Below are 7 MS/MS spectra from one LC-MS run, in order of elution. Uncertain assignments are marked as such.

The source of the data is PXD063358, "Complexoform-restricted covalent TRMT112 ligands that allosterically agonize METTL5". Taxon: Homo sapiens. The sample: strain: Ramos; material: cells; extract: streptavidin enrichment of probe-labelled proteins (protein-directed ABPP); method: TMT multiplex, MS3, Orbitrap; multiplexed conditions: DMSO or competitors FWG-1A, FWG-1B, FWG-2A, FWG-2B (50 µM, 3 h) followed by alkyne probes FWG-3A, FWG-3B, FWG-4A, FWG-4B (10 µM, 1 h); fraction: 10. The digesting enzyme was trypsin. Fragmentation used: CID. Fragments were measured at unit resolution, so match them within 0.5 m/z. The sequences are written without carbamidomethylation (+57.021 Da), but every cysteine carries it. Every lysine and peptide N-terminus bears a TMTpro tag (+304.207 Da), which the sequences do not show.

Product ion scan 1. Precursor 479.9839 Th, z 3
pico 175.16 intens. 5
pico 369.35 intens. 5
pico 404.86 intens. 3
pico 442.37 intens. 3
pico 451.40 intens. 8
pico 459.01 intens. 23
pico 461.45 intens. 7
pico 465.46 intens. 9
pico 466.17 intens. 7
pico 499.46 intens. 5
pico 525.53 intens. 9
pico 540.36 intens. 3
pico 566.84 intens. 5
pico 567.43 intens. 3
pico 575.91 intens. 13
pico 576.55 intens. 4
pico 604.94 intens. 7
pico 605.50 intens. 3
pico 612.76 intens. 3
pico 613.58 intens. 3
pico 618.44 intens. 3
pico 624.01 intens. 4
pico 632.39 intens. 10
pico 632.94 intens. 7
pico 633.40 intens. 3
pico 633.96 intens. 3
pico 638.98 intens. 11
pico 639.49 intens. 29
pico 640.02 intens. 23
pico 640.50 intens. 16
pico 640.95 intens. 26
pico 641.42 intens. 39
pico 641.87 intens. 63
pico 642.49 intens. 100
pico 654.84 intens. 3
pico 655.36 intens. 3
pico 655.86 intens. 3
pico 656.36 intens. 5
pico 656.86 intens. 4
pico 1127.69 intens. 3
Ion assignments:
| m/z | ion |
|---|---|
| 175.16 | y1 |
| 369.35 | b1 2+ |
| 404.86 | b2 2+ |
| 461.45 | b3 2+ |
| 525.53 | b4 2+ |
| 566.84 | b5-H2O 2+ |
| 575.91 | b5 2+ |
| 632.39 | b6 2+ |
Interpretation: KALQTLR
Reliability: good
Next best: -

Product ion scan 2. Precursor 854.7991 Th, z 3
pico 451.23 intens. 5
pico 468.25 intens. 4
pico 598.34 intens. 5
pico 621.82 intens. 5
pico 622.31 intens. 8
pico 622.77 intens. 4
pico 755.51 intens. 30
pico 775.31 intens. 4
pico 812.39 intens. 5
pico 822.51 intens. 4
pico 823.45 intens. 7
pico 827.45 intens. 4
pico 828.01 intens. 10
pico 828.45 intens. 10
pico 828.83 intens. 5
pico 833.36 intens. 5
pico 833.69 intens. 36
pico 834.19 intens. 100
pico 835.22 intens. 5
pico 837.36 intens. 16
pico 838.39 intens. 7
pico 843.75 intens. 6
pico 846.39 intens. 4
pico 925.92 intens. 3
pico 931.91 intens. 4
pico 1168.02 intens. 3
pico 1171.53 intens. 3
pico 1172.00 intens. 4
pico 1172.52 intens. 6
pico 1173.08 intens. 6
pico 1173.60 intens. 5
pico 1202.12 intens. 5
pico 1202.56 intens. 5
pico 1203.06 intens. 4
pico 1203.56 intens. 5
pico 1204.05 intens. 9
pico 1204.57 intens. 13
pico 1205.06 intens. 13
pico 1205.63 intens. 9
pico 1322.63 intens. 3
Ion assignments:
| m/z | ion |
|---|---|
| 451.23 | y1 |
| 468.25 | b1 |
| 828.45 | b10 2+ |
Interpretation: YASSPKPNNSYM[Oxidation]FK
Reliability: good
Next best: -

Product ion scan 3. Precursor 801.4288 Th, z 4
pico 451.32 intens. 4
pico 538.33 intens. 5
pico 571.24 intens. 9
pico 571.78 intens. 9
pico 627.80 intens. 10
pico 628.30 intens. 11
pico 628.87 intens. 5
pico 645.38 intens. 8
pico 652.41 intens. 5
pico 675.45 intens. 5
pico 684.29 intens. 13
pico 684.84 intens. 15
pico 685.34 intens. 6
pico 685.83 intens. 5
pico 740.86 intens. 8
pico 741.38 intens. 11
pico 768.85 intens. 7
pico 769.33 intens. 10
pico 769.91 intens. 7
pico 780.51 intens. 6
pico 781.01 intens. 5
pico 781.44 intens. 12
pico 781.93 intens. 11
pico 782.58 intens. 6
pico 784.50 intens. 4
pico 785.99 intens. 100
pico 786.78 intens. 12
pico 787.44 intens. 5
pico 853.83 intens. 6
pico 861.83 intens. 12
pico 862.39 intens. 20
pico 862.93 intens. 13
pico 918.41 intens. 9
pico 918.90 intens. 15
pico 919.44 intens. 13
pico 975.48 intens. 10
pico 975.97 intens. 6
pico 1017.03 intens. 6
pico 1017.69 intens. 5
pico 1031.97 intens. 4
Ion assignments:
| m/z | ion |
|---|---|
| 451.32 | y1 |
| 538.33 | y2 |
| 571.78 | b8 2+ |
| 627.80 | b9 2+ |
| 645.38 | b4 |
| 675.45 | y3 |
| 684.84 | b10 2+ |
| 741.38 | b11 2+ |
| 769.33 | y11 2+ |
| 862.39 | y12 2+ |
| 918.90 | y13 2+ |
| 919.44 | y5-NH3 |
Interpretation: IVGAPM[Oxidation]HDLLLWNNATVTTCHSK
Reliability: good
Next best: -

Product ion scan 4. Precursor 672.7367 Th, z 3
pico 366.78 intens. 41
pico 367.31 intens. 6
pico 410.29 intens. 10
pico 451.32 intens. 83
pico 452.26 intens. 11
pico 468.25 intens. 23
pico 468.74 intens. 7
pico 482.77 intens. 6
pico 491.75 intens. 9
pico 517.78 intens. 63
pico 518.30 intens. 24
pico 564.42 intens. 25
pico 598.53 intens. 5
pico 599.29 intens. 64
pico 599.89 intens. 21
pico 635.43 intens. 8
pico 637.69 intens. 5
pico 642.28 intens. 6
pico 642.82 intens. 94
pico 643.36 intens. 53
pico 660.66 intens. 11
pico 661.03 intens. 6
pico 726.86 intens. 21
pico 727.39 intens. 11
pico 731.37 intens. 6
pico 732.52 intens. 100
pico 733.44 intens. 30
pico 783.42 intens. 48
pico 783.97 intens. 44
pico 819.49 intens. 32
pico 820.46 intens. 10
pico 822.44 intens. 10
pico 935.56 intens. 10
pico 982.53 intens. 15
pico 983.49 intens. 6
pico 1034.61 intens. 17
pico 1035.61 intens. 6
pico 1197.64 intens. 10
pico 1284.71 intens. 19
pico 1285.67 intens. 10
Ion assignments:
| m/z | ion |
|---|---|
| 366.78 | y4 2+ |
| 410.29 | y5 2+ |
| 451.32 | y1 |
| 452.26 | y1 13C |
| 468.25 | b6 2+ |
| 482.77 | y6-H2O 2+ |
| 491.75 | y6 2+ |
| 517.78 | b7 2+ |
| 564.42 | y2 |
| 599.29 | b8 2+ |
| 635.43 | y3 |
| 642.82 | b9 2+ |
| 726.86 | b11 2+ |
| 732.52 | y4 |
| 733.44 | y4 13C |
| 783.42 | b12 2+ |
| 819.49 | y5 |
| 820.46 | y5 13C |
| 822.44 | b5 |
| 935.56 | b6 |
| 982.53 | y6 |
| 983.49 | y6 13C |
| 1034.61 | b7 |
| 1035.61 | b7 13C |
| 1197.64 | b8 |
| 1284.71 | b9 |
| 1285.67 | b9 13C |
Interpretation: GLAFELVYSPAIK
Reliability: firm
Next best: -

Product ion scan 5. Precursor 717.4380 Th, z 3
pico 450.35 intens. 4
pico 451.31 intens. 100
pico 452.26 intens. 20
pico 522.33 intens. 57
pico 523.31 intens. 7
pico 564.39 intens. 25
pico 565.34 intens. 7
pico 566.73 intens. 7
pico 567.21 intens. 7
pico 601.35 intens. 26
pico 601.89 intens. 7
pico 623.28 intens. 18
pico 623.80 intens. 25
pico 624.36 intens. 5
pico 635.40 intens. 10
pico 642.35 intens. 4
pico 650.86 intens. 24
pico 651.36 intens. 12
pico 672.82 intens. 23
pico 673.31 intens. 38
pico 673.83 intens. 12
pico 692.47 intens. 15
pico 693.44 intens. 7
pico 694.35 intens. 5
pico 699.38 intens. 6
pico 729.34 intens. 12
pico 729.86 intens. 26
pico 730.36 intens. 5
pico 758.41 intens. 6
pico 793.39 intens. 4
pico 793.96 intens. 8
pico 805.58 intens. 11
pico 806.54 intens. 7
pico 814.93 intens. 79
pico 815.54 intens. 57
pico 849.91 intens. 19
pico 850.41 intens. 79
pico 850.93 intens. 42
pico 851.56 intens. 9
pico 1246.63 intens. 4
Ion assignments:
| m/z | ion |
|---|---|
| 451.31 | y1 |
| 452.26 | y1 13C |
| 522.33 | y2 |
| 523.31 | y2 13C |
| 601.35 | b8 2+ |
| 635.40 | y3 |
| 650.86 | b9 2+ |
| 758.41 | b11 2+ |
| 814.93 | b12 2+ |
| 815.54 | y12 2+ |
| 850.93 | b13 2+ |
Interpretation: ESQLLLNVVSQLAK
Reliability: good
Next best: -

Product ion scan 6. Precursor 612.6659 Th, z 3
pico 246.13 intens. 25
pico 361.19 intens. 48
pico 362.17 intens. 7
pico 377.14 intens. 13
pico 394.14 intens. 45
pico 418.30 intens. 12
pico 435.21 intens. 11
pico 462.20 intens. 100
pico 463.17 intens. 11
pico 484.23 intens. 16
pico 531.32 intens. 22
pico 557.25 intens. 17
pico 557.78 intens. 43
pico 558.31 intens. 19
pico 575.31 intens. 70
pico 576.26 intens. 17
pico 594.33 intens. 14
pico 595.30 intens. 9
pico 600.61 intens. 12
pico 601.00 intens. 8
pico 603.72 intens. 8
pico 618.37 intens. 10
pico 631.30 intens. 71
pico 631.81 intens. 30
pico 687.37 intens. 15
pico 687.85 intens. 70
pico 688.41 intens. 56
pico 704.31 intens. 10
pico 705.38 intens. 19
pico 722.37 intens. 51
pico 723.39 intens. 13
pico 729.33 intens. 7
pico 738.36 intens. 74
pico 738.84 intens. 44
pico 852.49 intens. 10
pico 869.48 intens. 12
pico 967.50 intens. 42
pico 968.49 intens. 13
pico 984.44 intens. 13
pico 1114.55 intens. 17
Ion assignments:
| m/z | ion |
|---|---|
| 246.13 | y2 |
| 361.19 | y3 |
| 418.30 | b1 |
| 435.21 | y7 2+ |
| 462.20 | y4 |
| 463.17 | y4 13C |
| 531.32 | b2 |
| 557.25 | y5-H2O or y9-H2O 2+ |
| 557.78 | b7 2+ |
| 575.31 | y5 |
| 576.26 | y5 13C |
| 601.00 | y10-H2O 2+ |
| 618.37 | b3 |
| 631.30 | b8 2+ |
| 687.37 | b4-H2O |
| 687.85 | b9 2+ |
| 704.31 | y6-H2O |
| 705.38 | b4 |
| 722.37 | y6 |
| 723.39 | y6 13C |
| 729.33 | b10-H2O 2+ |
| 738.36 | b10 2+ |
| 852.49 | b5 |
| 869.48 | y7 |
| 967.50 | b6 |
| 968.49 | b6 13C |
| 984.44 | y8 |
| 1114.55 | b7 |
Interpretation: LLSSFDFFLTDAR
Reliability: firm
Next best: -

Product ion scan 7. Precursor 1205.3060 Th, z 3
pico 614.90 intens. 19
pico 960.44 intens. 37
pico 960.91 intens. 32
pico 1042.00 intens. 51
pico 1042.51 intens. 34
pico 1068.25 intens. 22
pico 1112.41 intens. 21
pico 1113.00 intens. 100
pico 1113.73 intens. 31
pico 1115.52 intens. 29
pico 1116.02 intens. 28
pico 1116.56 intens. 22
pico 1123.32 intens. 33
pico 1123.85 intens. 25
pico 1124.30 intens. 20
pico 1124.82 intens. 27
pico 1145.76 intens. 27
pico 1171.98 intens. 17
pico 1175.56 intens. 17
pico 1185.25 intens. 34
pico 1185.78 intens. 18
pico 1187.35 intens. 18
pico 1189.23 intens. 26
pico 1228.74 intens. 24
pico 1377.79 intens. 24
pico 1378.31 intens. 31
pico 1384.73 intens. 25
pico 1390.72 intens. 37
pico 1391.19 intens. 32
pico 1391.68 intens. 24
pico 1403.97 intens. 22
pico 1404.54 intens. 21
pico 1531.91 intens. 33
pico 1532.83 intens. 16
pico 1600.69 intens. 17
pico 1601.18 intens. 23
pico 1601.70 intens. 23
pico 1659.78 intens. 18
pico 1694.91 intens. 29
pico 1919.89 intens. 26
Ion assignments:
| m/z | ion |
|---|---|
| 614.90 | b9 2+ |
| 960.44 | y13 2+ |
| 1042.00 | y14 2+ |
| 1115.52 | y15 2+ |
| 1124.82 | y7 |
| 1171.98 | b18 2+ |
| 1228.74 | b9 |
| 1384.73 | b11 |
| 1531.91 | b12 |
| 1532.83 | b12 13C |
| 1659.78 | y11 |
| 1694.91 | b13 |
| 1919.89 | y13 |
Interpretation: DVGILVNNVGVFYPYPQYFTQLSEDK
Reliability: tentative
Next best: -